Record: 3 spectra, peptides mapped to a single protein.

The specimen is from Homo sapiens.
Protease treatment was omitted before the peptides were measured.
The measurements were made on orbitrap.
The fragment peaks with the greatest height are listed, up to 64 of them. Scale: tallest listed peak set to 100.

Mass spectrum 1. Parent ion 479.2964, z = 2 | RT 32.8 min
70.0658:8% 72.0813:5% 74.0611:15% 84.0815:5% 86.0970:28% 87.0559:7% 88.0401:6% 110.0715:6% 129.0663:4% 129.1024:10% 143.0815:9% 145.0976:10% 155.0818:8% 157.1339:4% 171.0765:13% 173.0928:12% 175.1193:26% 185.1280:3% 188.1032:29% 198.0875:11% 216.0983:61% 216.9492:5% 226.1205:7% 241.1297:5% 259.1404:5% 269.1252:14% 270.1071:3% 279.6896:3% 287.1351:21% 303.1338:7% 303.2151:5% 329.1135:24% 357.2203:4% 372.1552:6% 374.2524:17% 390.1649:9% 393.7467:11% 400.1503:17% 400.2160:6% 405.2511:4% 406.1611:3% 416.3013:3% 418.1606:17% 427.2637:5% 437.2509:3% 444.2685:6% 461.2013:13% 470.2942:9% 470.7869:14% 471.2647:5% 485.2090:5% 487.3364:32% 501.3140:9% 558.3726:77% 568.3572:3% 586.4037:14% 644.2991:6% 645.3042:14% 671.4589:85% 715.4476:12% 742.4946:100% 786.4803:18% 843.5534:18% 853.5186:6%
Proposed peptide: NTALAIAKR, probability 0.99
Annotated peaks:
y1 175.1193
y2 303.2151
y3 374.2524
y4 487.3364
y5 558.3726
y5++ 279.6896
y6 671.4589
y7 742.4946
b2 216.0983
b3 287.1351
b4 400.2160
y3-NH3 357.2203
b2-H2O 198.0875
b3-H2O 269.1252
b3-NH3 270.1071
a1 87.0559
a2 188.1032
a3 259.1404
parent-H2O++ 470.2942
parent-NH3++ 470.7869
int. TA-CO 145.0976
int. TA-H2O 155.0818
int. AL-CO 157.1339
int. TA 173.0928
int. AL 185.1280
imm(T) 74.0611
imm(K-NH3) 84.0815
imm(L/I) 86.0970

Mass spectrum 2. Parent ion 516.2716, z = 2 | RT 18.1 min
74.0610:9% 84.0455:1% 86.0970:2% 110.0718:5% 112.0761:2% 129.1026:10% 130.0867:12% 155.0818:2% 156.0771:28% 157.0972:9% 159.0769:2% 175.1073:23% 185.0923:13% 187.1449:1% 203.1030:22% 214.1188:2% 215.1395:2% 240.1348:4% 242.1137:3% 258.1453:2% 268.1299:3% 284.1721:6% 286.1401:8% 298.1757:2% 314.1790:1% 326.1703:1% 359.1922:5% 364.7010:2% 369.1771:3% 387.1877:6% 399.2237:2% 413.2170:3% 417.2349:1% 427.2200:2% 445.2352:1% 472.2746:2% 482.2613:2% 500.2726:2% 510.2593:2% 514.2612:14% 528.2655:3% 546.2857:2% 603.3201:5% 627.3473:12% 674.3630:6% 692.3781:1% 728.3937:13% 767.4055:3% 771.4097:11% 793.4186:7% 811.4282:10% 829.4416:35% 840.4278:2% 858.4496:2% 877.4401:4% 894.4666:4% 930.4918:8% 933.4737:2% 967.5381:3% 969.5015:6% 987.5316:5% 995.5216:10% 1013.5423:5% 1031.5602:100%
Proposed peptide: TTTTITEKH, probability 0.99
Annotated peaks:
y1 156.0771
y2 284.1721
y3 413.2170
y4 514.2612
y5 627.3473
y5++ 314.1790
y6 728.3937
y6++ 364.7010
y7 829.4416
y8 930.4918
b2 203.1030
y7-H2O 811.4282
b2-H2O 185.0923
b3-H2O 286.1401
b4-H2O 387.1877
b5-H2O 500.2726
a1 74.0610
a2 175.1073
int. TI-CO 187.1449
int. TI 215.1395
int. EK-H2O 240.1348
int. EK 258.1453
int. TEK 359.1922
int. TTTI 417.2349
int. ITEK 472.2746
imm(E-H2O) 84.0455
imm(L/I) 86.0970
imm(H) 110.0718

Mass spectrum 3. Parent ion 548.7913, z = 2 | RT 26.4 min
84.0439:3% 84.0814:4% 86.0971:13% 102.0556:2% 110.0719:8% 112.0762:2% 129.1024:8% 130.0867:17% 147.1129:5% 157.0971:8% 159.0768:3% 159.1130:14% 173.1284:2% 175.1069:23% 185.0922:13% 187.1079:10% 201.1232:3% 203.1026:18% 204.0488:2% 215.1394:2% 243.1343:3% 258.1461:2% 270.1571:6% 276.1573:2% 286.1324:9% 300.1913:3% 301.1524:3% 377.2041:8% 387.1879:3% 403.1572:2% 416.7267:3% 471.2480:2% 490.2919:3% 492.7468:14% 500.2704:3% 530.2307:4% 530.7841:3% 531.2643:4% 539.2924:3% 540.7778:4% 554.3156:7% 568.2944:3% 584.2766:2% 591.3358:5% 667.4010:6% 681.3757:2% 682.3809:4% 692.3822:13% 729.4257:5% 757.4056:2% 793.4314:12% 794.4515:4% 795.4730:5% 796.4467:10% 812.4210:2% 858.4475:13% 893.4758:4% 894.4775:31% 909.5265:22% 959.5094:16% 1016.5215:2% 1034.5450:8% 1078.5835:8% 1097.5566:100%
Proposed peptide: TTTTTTITEK, probability 0.99
Annotated peaks:
y1 147.1129
y2 276.1573
y3 377.2041
y4 490.2919
y5 591.3358
y6 692.3822
y7 793.4314
y8 894.4775
b2 203.1026
y1-H2O 129.1024
y1-NH3 130.0867
y2-H2O 258.1461
b2-H2O 185.0922
b4-H2O 387.1879
a2 175.1069
imm(E-H2O) 84.0439
imm(K-NH3) 84.0814
imm(L/I) 86.0971
imm(E) 102.0556

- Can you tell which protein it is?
  Ankyrin-2 (ANK2, Q01484).